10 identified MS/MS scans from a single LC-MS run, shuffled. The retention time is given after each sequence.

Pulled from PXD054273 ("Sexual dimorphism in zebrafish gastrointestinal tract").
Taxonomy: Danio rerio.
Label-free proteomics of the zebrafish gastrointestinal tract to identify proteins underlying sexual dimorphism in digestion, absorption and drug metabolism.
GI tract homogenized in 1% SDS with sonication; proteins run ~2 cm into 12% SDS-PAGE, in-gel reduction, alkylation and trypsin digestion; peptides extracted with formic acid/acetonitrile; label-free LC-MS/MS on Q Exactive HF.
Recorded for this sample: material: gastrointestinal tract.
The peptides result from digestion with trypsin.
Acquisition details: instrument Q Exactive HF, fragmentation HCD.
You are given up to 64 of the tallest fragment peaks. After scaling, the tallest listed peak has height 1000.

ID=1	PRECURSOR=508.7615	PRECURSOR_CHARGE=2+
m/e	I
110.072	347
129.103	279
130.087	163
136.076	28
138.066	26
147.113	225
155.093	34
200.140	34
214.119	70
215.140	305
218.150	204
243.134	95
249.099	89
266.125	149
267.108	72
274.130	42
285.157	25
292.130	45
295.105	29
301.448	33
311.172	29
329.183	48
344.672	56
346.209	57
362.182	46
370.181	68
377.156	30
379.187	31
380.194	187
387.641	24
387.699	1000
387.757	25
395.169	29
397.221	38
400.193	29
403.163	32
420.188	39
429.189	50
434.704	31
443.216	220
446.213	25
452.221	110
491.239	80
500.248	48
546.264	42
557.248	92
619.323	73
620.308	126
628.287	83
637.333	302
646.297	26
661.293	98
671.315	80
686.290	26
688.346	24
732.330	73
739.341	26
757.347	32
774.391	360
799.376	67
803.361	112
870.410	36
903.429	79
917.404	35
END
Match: LEHQYQAK [99%]
Peaks accounted for: y1 (147.113), y2 (218.150), y3 (346.209), y5 (637.333), y6 (774.391), y6^2 (387.699), y7 (903.429), y7^2 (452.221), b2 (243.134), b3 (380.194), b5 (671.315), b6 (799.376), b6^2 (400.193), b7 (870.410), y1-18 (129.103), y1-17 (130.087), y2-18 (200.140), y3-17 (329.183), y5-17 (620.308), y6-17^2 (379.187), y7-18^2 (443.216), b3-18 (362.182), a2 (215.140), prec-17^2 (500.248), int EH-18 (249.099), int HQ (266.125), int EH (267.108), int QY (292.130), int EHQ-18 (377.156), int EHQ (395.169), int QYQ (420.188), int HQY (429.189), int HQYQ (557.248), immonium H (110.072), immonium Y (136.076)
Probably mixed in: VNAADENQR [z=2] - b2 (214.119), b3 (285.157), y4 (546.264), y5 (661.293), y6 (732.330), y7 (803.361), y8 (917.404)
RT: 6.8 min

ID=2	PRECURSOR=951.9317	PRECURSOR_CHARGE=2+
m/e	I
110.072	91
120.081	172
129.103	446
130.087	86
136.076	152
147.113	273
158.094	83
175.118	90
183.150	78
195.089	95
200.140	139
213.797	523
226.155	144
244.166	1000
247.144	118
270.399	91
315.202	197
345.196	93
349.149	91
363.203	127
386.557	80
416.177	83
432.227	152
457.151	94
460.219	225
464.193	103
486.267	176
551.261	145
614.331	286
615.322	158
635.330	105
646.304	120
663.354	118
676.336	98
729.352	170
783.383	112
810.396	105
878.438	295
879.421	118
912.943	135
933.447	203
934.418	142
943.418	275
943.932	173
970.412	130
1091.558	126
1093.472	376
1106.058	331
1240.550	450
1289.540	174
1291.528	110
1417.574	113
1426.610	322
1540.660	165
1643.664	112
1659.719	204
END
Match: KAYNWFC[Carbamidomethyl]GFDQGNAPK [99%]
Peaks accounted for: y1 (147.113), y2 (244.166), y3 (315.202), y5 (486.267), y6 (614.331), y7 (729.352), y9 (933.447), y10 (1093.472), y11 (1240.550), y12 (1426.610), y13 (1540.660), b2 (200.140), b3 (363.203), b6 (810.396), b7 (970.412), b10 (1289.540), b11 (1417.574), b14 (1659.719), y1-18 (129.103), y1-17 (130.087), y2-18 (226.155), b3-18 (345.196), b4-17 (460.219), b5-17 (646.304), prec-17^2 (943.418), int AYN (349.149), int YNW (464.193), immonium F (120.081), immonium Y (136.076)
RT: 61.5 min

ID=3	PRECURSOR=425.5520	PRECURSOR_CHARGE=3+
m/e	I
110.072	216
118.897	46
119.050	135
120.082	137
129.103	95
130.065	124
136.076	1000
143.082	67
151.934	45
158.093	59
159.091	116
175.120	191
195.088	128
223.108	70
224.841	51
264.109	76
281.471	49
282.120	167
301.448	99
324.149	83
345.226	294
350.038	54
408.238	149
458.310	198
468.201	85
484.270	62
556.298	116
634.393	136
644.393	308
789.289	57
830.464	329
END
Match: YSGHWWIGLR [99%]
Peaks accounted for: y1 (175.120), y3 (345.226), y4 (458.310), y5 (644.393), y6 (830.464), y7^2 (484.270), y9^2 (556.298), y1-17 (158.093), a2 (223.108), int GH (195.088), int SGH-18 (264.109), int SGH (282.120), int HW (324.149), int SGHW (468.201), immonium H (110.072), immonium Y (136.076), immonium W (159.091)
RT: 60.7 min

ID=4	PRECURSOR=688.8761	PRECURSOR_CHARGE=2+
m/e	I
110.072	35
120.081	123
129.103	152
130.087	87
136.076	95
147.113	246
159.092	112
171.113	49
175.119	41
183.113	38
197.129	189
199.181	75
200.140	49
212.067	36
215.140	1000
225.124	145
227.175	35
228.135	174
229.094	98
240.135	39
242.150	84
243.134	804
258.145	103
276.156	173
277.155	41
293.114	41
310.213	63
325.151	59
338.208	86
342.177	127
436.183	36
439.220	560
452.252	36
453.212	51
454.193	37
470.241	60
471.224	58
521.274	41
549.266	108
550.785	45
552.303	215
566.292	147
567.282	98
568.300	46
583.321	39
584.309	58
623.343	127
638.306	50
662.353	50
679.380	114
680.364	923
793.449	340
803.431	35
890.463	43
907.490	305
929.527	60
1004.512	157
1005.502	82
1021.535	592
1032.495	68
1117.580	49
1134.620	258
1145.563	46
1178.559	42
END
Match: ELINNLGAIYEK [99%]
Peaks accounted for: y1 (147.113), y2 (276.156), y3 (439.220), y4 (552.303), y5 (623.343), y6 (680.364), y7 (793.449), y8 (907.490), y9 (1021.535), y10 (1134.620), b2 (243.134), b5 (584.309), y1-18 (129.103), y1-17 (130.087), y2-18 (258.145), y6-18 (662.353), y8-17 (890.463), y9-17 (1004.512), b2-18 (225.124), b3-18 (338.208), b4-18 (452.252), b5-18 (566.292), b5-17 (567.282), b6-18 (679.380), a2 (215.140), int LG (171.113), int LI-28 (199.181), int IN-28 (200.140), int LI (227.175), int IN (228.135), int NN (229.094), int LGA (242.150), int IY (277.155), int YE (293.114), int INN (342.177), immonium Y (136.076)
RT: 60.7 min

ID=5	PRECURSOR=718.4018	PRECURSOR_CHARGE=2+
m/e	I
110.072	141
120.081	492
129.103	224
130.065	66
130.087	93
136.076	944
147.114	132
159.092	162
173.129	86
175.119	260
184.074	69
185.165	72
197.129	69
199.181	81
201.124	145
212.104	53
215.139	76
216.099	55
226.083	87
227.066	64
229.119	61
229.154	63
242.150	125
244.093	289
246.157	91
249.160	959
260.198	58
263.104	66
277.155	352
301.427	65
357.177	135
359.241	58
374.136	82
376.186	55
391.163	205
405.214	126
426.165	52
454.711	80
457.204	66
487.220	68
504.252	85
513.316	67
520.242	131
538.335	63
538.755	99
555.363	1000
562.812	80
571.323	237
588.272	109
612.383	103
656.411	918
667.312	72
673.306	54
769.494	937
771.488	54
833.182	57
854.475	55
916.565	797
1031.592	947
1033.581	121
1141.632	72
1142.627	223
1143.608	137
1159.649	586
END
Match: YLQDFLTPVLAR [99%]
Peaks accounted for: y1 (175.119), y2 (246.157), y3 (359.241), y5 (555.363), y6 (656.411), y7 (769.494), y8 (916.565), y9 (1031.592), y10 (1159.649), b2 (277.155), b3 (405.214), b4 (520.242), b5 (667.312), y5-17 (538.335), y10-18 (1141.632), y10-17 (1142.627), y10-18^2 (571.323), a2 (249.160), int PV (197.129), int LT (215.139), int QD-28 (216.099), int LQ (242.150), int QD (244.093), int DF (263.104), int LQD (357.177), int DFL (376.186), int QDF (391.163), immonium F (120.081), immonium Y (136.076)
RT: 72.1 min

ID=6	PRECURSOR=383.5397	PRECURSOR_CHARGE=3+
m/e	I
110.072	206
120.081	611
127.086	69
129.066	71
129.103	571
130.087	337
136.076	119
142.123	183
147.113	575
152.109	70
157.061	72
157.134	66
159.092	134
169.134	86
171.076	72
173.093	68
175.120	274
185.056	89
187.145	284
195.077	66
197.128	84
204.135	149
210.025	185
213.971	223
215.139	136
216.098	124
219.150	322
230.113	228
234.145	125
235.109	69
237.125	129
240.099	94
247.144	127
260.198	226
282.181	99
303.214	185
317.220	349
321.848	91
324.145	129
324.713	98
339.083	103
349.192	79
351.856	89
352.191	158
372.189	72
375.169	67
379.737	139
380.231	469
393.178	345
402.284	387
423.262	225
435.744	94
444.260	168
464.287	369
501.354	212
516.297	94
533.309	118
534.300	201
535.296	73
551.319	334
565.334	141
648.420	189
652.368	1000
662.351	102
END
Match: NEEQFVVKR [98%]
Peaks accounted for: y1 (175.120), y2 (303.214), y2^2 (152.109), y3 (402.284), y4 (501.354), y5 (648.420), y5^2 (324.713), y6-17^2 (380.231), y7-18^2 (444.260), a2 (216.098), immonium F (120.081)
RT: 13.2 min

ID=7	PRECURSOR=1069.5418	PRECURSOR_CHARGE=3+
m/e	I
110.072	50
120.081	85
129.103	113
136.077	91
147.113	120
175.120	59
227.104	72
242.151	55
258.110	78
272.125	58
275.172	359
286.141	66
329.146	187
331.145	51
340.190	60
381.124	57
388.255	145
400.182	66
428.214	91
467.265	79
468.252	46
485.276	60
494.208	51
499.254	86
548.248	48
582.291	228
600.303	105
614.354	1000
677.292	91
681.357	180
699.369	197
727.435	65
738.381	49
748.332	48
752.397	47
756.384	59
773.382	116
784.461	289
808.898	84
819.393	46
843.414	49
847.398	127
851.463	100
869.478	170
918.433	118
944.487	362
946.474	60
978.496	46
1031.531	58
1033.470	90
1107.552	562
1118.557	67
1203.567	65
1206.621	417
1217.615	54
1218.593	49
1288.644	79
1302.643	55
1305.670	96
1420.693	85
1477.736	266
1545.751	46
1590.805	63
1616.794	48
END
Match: VDGGVATVGISNFAQEALGDVVYC[Carbamidomethyl]GLPEIGAK [99%]
Peaks accounted for: y1 (147.113), y3 (275.172), y4 (388.255), y6 (614.354), y7 (727.435), y8 (784.461), y9 (944.487), y10 (1107.552), y11 (1206.621), y14 (1477.736), y15 (1590.805), b3 (272.125), b4 (329.146), b5 (428.214), b6 (499.254), b7 (600.303), b8 (699.369), b9 (756.384), b10 (869.478), b13 (1217.615), b14 (1288.644), b16 (1545.751), b17 (1616.794), y1-18 (129.103), b7-18 (582.291), b8-18 (681.357), b9-18 (738.381), b10-18 (851.463), int PE (227.104), int ALG (242.151), int QE (258.110), int LGD (286.141), int C[Carbamidomethyl]GL (331.145), int YC[Carbamidomethyl]G (381.124), int AQEA (400.182), int YC[Carbamidomethyl]GL (494.208), immonium F (120.081), immonium Y (136.077)
RT: 74.4 min

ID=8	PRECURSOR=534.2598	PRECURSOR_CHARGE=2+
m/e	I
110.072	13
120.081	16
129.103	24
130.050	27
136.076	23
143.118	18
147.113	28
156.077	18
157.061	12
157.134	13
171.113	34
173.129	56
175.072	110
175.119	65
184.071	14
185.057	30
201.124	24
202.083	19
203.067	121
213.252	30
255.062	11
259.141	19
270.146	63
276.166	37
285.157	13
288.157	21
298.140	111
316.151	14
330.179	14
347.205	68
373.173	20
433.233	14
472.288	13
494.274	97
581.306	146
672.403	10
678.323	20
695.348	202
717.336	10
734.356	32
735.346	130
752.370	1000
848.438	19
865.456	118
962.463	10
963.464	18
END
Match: DSIGNSFATR [99%]
Peaks accounted for: y1 (175.119), y2 (276.166), y3 (347.205), y4 (494.274), y5 (581.306), y6 (695.348), y7 (752.370), y8 (865.456), y8^2 (433.233), b2 (203.067), b3 (316.151), b4 (373.173), y2-17 (259.141), y3-17 (330.179), y6-17 (678.323), y7-18 (734.356), y7-17 (735.346), b2-18 (185.057), b3-18 (298.140), a2 (175.072), a3 (288.157), int IG-28 (143.118), int IG (171.113), int SI-28 (173.129), int NS-18 (184.071), int SI (201.124), int NS (202.083), int IGN (285.157), immonium F (120.081)
RT: 22.1 min

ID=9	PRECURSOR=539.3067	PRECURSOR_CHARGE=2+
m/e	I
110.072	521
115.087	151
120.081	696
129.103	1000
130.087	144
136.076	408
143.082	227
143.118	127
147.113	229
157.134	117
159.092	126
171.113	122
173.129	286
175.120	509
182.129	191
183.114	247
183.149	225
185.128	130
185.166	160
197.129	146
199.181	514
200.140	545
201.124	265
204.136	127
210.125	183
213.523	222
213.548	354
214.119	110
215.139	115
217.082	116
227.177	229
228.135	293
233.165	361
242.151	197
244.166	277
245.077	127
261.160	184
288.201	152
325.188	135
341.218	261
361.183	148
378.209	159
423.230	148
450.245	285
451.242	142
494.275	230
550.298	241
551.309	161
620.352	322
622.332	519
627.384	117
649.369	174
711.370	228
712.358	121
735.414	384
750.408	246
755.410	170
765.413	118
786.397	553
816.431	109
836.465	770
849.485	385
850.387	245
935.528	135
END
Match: AAVTIQAFTR [99%]
Peaks accounted for: y1 (175.120), y4 (494.275), y5 (622.332), y6 (735.414), y7 (836.465), y8 (935.528), b2 (143.082), b3 (242.151), b4-18 (325.188), a2 (115.087), immonium F (120.081)
RT: 41.5 min

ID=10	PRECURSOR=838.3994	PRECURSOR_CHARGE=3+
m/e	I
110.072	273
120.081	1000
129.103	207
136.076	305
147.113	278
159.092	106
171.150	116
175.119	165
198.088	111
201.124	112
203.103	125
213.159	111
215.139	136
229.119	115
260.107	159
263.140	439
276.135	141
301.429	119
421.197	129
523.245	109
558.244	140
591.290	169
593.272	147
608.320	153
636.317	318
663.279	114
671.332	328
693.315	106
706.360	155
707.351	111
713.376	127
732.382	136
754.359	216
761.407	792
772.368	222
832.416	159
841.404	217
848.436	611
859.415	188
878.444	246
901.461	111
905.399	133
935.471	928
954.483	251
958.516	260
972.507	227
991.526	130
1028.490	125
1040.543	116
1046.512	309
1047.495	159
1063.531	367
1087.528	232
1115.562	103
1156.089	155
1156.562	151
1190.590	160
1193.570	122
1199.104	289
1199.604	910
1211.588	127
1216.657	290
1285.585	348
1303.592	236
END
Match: HSFWLTSIDESFQSSPSSETLK [99%]
Peaks accounted for: y1 (147.113), y7 (761.407), y8 (848.436), y9 (935.471), y10 (1063.531), b4 (558.244), b5 (671.332), b6 (772.368), b7 (859.415), b8 (972.507), b9 (1087.528), b11 (1303.592), y1-18 (129.103), y10-17 (1046.512), y11-17 (1193.570), b6-18 (754.359), b7-18 (841.404), b7-18^2 (421.197), b8-18 (954.483), b11-18 (1285.585), int SI (201.124), int LT (215.139), int ID (229.119), int FQ (276.135), immonium H (110.072), immonium F (120.081), immonium W (159.092)
RT: 71.6 min